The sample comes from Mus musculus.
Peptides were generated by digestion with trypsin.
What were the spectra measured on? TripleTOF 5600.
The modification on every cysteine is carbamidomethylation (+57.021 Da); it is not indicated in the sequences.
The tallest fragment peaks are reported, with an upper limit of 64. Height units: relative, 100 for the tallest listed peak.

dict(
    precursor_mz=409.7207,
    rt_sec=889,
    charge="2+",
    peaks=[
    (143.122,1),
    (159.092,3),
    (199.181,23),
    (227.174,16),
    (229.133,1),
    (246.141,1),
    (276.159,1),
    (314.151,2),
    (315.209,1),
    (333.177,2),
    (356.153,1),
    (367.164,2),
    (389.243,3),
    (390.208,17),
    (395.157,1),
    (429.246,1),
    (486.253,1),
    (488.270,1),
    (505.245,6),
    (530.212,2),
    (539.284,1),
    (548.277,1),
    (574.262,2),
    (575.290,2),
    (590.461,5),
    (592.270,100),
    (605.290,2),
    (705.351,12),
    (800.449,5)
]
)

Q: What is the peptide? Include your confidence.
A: LISDGSAR
Probability: 99%

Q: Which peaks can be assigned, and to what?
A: {"592.27": "y6", "199.18": "a2", "390.21": "y4", "227.17": "b2", "705.35": "y7", "574.26": "y6-H2O", "486.25": "b5", "229.13": "y2-NH3"}

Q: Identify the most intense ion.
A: The signal at m/z 592.270 corresponds to y6, namely the last 6 residues (SDGSAR), charge 1+.